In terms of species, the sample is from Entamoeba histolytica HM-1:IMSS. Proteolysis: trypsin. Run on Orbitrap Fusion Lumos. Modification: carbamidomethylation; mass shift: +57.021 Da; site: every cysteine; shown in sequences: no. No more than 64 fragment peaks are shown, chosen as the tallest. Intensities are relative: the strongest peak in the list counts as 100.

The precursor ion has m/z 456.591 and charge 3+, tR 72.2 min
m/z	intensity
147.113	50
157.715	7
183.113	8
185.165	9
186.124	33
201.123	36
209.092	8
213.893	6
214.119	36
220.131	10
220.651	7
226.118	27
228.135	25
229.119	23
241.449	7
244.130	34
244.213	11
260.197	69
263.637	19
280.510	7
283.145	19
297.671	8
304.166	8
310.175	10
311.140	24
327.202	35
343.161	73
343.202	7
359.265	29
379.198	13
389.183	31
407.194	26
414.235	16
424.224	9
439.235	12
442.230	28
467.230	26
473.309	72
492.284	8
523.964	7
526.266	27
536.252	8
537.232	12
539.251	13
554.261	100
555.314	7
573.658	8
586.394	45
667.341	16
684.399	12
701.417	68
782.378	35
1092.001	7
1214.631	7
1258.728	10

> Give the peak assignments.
{"y1": 147.113, "y2": 260.197, "y3": 359.265, "y4": 473.309, "y5": 586.394, "y6": 701.417, "b2": 244.130, "b3": 407.194, "b4": 554.261, "b5": 667.341, "b6": 782.378, "y6-NH3": 684.399, "b2-H2O": 226.118, "b3-H2O": 389.183, "b4-H2O": 536.252, "b4-NH3": 537.232, "a3": 379.198, "a4": 526.266, "int NV-CO": 186.124, "int LD-CO": 201.123, "int NV": 214.119, "int IN": 228.135, "int LD": 229.119, "int YF-CO": 283.145, "int YF": 311.140, "int INV": 327.202, "int DIN": 343.161, "int YFL": 424.224, "int KYF": 439.235, "int DINV": 442.230, "int YFLD": 539.251}

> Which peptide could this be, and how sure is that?
1) DKYFLDINVLK (confidence 0.99)

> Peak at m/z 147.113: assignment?
The peak at m/z 147.113 comes from y1, that is, the last residue (K), charge 1+.

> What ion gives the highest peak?
Peak at m/z 554.261, assigned b4: the first 4 residues (DKYF), charge 1+.

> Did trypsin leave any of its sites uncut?
Number missed: 1, directly after K2.